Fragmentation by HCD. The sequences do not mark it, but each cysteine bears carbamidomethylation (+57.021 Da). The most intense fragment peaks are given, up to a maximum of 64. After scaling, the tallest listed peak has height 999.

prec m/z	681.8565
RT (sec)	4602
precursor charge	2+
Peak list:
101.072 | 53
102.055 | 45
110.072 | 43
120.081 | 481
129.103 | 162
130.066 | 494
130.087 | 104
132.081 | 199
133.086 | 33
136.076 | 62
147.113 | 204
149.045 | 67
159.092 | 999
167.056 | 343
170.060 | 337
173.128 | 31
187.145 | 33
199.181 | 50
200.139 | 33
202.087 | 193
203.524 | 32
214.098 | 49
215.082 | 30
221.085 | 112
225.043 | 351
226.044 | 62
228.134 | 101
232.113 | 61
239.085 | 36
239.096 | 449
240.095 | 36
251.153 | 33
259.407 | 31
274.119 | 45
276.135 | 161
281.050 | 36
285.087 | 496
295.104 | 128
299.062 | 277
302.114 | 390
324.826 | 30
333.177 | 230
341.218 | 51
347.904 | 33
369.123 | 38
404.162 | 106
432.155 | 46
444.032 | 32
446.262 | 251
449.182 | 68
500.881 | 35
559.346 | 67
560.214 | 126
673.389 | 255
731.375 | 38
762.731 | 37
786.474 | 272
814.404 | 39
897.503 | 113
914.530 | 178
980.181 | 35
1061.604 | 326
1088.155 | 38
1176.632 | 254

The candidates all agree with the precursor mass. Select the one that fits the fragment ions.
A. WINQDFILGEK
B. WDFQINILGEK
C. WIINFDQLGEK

Best fit: B
Totals of matched b and y ions: 5 for A, 11 for B and 4 for C.

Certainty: very high
Assignments:
m/z 159.092: W immonium
m/z 120.081: F immonium
m/z 302.114: b2
m/z 1061.604: y9
m/z 786.474: y7
m/z 673.389: y6
m/z 1176.632: y10
m/z 446.262: y4
m/z 333.177: y3
m/z 147.113: y1
m/z 914.530: y8
m/z 129.103: y1-H2O
m/z 276.135: int FQ
m/z 560.214: b4-NH3
m/z 897.503: y8-NH3
m/z 130.087: y1-NH3
m/z 228.134: int IN
m/z 449.182: b3
m/z 559.346: y5
m/z 101.072: Q immonium
m/z 341.218: int INI
m/z 102.055: E immonium
m/z 274.119: a2
m/z 200.139: int IN-CO